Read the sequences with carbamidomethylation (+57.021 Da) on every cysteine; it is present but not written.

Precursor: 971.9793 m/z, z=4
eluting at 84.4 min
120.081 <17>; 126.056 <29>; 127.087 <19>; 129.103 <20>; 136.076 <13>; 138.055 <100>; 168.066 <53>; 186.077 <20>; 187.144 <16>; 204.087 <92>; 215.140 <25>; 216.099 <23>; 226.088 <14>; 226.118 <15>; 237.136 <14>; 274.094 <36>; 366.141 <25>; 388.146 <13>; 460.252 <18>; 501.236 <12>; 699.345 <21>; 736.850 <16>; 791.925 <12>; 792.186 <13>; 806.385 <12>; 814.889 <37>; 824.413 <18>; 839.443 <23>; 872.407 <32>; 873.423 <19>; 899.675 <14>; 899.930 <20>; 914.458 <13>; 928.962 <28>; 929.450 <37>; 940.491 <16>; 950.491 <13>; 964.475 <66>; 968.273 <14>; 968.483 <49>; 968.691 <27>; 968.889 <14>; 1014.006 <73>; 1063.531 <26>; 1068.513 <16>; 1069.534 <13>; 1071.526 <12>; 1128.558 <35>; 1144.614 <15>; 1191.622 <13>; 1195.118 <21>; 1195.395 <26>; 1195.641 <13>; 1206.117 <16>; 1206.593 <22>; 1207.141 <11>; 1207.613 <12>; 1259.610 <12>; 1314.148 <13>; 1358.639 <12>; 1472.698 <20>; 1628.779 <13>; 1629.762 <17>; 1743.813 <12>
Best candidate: ITPGSK(+43.01)SAQSQMSQGDLVVAIDGVNTEGMTHLEAQNK (confidence 0.40) or another sequence or form (confidence 0.60)
Peak labels:
* 129.10 = y1-H2O
* 187.14 = a2
* 215.14 = b2
* 388.15 = int SQGD
* 460.25 = y4
* 736.85 = y13^2+
* 806.39 = y15-NH3^2+
* 814.89 = y15^2+
* 839.44 = y7
* 872.41 = y16^2+
* 928.96 = y17^2+
* 940.49 = y8
* 964.48 = y18^2+
* 1014.01 = y19^2+
* 1063.53 = y20^2+
* 1071.53 = y9
* 1128.56 = b11
* 1206.12 = y23^2+
* 1259.61 = b12
* 1358.64 = y12
* 1472.70 = y13
* 1628.78 = y15
* 1629.76 = y31^2+
* 1743.81 = y16

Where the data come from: Organisms in this study: Anolis carolinensis and Pogona vitticeps. The sample: material: back skin. Cleavage enzyme: trypsin. Instrument: Orbitrap Exploris 480 (fragmentation by HCD).